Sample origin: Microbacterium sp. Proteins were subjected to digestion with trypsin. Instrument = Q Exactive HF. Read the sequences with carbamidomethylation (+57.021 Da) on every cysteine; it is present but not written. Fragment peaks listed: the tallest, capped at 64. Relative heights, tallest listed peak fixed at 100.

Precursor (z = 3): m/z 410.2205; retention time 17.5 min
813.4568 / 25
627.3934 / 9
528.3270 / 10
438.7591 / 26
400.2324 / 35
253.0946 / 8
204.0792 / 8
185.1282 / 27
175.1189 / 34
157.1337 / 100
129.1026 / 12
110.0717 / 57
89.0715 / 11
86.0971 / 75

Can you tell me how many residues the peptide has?
Peptide length = 11 residues.

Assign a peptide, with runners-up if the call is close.
  AIACGEVKPQR: 99%

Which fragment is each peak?
86.0971 L/I immonium; 157.1337 a2; 175.1189 y1; 185.1282 b2; 400.2324 y3; 528.3270 y4; 627.3934 y5; 813.4568 y7

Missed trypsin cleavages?
There are none.